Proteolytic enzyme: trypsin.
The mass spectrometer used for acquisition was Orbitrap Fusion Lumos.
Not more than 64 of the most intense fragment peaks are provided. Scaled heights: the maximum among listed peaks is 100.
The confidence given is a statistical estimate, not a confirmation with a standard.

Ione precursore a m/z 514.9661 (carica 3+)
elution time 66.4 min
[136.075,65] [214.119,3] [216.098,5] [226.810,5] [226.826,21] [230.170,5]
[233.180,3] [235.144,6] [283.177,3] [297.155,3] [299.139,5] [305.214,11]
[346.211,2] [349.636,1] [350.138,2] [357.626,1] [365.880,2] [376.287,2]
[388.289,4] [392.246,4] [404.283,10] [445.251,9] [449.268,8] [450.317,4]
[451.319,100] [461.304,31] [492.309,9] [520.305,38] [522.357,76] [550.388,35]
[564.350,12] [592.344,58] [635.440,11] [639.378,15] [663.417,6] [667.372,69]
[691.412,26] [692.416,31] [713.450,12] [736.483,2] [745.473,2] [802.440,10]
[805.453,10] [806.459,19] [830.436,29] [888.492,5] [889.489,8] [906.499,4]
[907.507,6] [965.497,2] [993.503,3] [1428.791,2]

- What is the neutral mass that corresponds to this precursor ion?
  1541.876 Da, from (m/z − 1.00728) × 3.

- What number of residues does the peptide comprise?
  Residue count: 8.

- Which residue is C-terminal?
  Lysine (K).

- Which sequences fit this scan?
  [TMTpro]-SGAFYYVK[TMTpro] (prob. 99%)

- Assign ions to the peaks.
  136.075 (immonium Y), 305.214 (tag ion), 392.246 (b1+), 449.268 (b2+), 451.319 (y1+), 492.309 (a3+), 520.305 (b3+), 550.388 (y2+), 639.378 (a4+), 667.372 (b4+), 713.450 (y3+), 802.440 (a5+), 830.436 (b5+), 993.503 (b6+)
Looks chimeric with: [TMTpro]-VGMVNTLAK[TMTpro], 3+, precursor 514.32. Ions: 461.304 (b2+), 522.357 (y2+), 592.344 (b3+), 635.440 (y3+), 691.412 (b4+), 736.483 (y4+), 805.453 (b5+), 906.499 (b6+)